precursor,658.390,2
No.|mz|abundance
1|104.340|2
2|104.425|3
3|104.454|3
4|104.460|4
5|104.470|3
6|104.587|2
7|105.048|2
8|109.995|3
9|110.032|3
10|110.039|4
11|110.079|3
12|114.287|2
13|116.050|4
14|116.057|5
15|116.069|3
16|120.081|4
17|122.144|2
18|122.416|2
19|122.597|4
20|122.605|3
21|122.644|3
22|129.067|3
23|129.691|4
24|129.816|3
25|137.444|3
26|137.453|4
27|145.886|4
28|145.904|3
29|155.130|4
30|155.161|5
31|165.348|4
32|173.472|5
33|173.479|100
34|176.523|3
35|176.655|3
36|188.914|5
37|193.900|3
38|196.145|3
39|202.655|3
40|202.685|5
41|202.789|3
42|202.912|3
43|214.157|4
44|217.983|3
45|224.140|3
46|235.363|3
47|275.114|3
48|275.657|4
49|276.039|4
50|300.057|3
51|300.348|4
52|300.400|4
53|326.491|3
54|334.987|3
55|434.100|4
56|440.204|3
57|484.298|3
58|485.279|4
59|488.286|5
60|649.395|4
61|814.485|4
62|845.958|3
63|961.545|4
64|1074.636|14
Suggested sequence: QILFNLVGNAVK
Confidence: 90%
Modifications: none
Molecular formula: C61H102N16O16
Source protein: Sensory/regulatory protein RpfC (DVU_3045, Q726R1)
Residues: 689-700
Organism: Nitratidesulfovibrio vulgaris
Stretches of unproven order: Q1-I2, N5-V7, G8-K12
Explained peaks: imm. F at 120.081, a2 at 214.157, b2-H2O at 224.140, b4-H2O at 484.298, b4-NH3 at 485.279, y5 at 488.286, precursor-H2O^2 at 649.395, y8 at 814.485, y9 at 961.545, y10 at 1074.636

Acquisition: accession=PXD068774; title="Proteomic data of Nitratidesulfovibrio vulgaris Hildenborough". Species of origin: Nitratidesulfovibrio vulgaris str. Hildenborough. The sample: strain: Hildenborough DSM 644; material: whole cell pellet; treatment: no sulfamethoxazole; dose: 0 µM; medium: hydrogen, acetate, sulfate; time: day 31, late stationary phase; extract: tryptic digest of crude extract. Proteins were cut into peptides with trypsin. Acquired on Orbitrap Fusion with HCD.